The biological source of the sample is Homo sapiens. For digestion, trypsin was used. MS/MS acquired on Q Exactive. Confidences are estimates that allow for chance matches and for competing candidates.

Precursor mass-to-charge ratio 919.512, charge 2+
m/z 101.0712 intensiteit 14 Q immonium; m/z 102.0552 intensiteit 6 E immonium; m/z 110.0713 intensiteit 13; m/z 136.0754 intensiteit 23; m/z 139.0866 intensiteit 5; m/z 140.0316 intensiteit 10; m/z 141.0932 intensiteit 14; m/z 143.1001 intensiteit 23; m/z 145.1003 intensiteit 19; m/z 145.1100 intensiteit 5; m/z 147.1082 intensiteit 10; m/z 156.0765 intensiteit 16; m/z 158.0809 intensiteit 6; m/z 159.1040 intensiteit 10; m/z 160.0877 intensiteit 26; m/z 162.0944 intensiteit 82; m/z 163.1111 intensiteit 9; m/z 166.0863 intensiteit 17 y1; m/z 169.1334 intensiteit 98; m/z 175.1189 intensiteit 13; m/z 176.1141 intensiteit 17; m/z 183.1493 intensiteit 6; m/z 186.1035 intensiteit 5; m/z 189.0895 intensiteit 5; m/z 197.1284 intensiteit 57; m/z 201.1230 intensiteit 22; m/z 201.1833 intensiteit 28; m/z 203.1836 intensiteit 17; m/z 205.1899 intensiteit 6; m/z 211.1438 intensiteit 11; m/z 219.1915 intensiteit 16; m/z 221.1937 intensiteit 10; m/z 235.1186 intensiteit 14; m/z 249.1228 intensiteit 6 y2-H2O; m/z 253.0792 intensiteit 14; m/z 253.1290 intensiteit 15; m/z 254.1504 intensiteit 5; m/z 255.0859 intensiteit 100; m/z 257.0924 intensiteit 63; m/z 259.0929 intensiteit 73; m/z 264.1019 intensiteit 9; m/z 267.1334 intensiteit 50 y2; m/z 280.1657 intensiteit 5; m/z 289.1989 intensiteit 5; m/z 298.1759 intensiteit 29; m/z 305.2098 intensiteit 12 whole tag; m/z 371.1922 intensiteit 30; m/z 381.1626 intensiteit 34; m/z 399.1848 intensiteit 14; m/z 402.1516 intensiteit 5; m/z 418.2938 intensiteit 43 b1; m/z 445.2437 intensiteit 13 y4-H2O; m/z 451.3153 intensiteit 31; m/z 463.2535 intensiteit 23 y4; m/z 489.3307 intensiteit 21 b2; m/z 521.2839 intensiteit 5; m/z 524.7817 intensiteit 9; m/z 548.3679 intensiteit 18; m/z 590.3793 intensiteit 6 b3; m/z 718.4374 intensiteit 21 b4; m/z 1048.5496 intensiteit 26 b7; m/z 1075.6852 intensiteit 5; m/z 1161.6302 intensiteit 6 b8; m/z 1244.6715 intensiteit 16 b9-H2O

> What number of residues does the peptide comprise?
The peptide is 14 residues long.

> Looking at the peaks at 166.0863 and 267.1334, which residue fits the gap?
The gap amounts to 101.0471; the matching residue is threonine (T) at residue mass 101.0477.

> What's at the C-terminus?
Phenylalanine, symbol F.

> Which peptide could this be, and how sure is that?
(+304.21)-LATQSNEITIPVTF (near certain)